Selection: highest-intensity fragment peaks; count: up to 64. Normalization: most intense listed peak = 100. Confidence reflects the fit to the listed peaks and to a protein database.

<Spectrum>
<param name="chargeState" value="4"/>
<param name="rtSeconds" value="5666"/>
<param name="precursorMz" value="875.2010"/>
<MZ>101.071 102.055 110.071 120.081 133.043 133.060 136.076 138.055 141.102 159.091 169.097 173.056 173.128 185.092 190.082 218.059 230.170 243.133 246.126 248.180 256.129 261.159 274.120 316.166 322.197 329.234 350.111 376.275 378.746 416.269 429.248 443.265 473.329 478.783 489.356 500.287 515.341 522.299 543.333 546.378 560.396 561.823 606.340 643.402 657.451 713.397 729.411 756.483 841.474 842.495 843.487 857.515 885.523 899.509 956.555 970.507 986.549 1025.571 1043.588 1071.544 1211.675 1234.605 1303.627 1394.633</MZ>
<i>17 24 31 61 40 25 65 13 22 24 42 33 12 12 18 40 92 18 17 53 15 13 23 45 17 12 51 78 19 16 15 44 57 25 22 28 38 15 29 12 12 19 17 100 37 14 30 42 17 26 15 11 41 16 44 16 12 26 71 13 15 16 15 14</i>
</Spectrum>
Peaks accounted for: 133.060 = y1; 190.082 = y2; 350.111 = y3; 329.234 = b1; 416.269 = b2; 515.341 = b3; 643.402 = b4; 756.483 = b5; 885.523 = b6; 956.555 = b7; 1043.588 = b8; 1211.675 = b10; 173.056 = y2-NH3; 1025.571 = b8-H2O; 256.129 = ASP internal; 316.166 = PAF internal; 429.248 = PAFL internal; 500.287 = PAFLA internal; 713.397 = PEK(tmt)E internal; 970.507 = PEK(tmt)EQE internal; 101.071 = immonium Q; 102.055 = immonium E; 120.081 = immonium F; 133.043 = immonium C(cam); 136.076 = immonium Y; 230.170 = tag ion
Interpretation: (tmt)-VSVQLEASPAFLAVPEK(tmt)EQETYC(cam)IC(cam)GN (prob. 0.90)
Modifications: a TMT 6/10/11-plex tag on the N-terminus, a TMT 6/10/11-plex tag on K17, carbamidomethylation on C23 and carbamidomethylation on C25 | Elemental formula: C148[13C]8H247N35[15N]2O49S2 | Calculated mass: 3496.7624 Da | Precursor mass error: +3.6 ppm | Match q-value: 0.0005 | From protein: Alpha-2-macroglobulin (A2M, Q7SIH1) | Species: Bos taurus | Neutral mass: 3496.775 Da

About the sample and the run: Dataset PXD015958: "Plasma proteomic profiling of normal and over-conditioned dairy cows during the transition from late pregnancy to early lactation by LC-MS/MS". Sample organism: Bos taurus. Conditions of this sample: strain: Holstein; material: blood plasma. Protein cleavage by trypsin. Recorded on Q Exactive Plus.